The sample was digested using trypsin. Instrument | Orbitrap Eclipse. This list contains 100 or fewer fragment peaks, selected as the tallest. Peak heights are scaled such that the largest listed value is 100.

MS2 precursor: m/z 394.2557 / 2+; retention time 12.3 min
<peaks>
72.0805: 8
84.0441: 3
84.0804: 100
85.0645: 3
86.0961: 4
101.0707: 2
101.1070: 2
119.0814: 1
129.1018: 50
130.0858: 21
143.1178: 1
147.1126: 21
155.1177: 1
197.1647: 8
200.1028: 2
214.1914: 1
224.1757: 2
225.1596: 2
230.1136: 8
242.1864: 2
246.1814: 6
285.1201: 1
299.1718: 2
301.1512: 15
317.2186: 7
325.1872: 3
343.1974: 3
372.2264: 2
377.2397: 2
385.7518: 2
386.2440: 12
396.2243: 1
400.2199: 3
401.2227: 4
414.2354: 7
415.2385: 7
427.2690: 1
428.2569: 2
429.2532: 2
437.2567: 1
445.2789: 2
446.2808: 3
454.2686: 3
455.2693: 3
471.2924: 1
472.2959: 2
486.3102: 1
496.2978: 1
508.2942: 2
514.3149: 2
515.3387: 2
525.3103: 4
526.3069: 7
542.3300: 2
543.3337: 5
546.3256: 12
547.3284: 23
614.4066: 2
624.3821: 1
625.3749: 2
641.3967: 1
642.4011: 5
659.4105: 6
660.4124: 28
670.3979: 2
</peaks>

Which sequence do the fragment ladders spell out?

Charge 2+ and m/z 394.2557 put the neutral mass of the precursor at 786.497 Da.

y series, reading in from the C-terminus, initial value water plus a proton (19.018):
y1 147.1126: +128.0948 = K
y2 246.1814: +99.0688 = V
y3 317.2186: +71.0372 = A
y4 445.2789: +128.0603 = Q
y5 546.3256: +101.0467 = T
y6 659.4105: +113.0849 = L/I
From the end of the y ladder to the whole peptide (MH+): 128.09 = K

b series, N-terminal residue first, counted from a proton (1.007):
b2 242.1864: +241.1791 = a gap that may be K + L/I (this step gives no order)
b4 471.2924: +229.1060 = a gap that may be Q + T (this step gives no order)
b5 542.3300: +71.0376 = A
b6 641.3967: +99.0667 = V
From the final b ion to the full peptide (MH+, water subtracted): 128.10 = K

KLTQAVK, calculated mass 786.496 Da, is the peptide that was matched. Note that the steps do not separate L from I.

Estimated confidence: 0.99
Ion assignments: immonium K-NH3 = 84.0804, y1-H2O = 129.1018, y1 = 147.1126, y1-NH3 = 130.0858, internal TQA = 301.1512, y5 = 546.3256, immonium V = 72.0805, internal LTQA = 414.2354, y3 = 317.2186, y2 = 246.1814, y6 = 659.4105, immonium L/I = 86.0961, immonium Q-NH3 = 84.0441, b4-NH3 = 454.2686, internal TQAV = 400.2199, internal LTQ-H2O = 325.1872, internal LTQ = 343.1974, immonium Q = 101.0707, b2 = 242.1864, b2-H2O = 224.1757, b5 = 542.3300, y4 = 445.2789, internal QAV = 299.1718, a1 = 101.1070, b2-NH3 = 225.1596, y4-H2O = 427.2690, a2 = 214.1914, b4 = 471.2924, b6 = 641.3967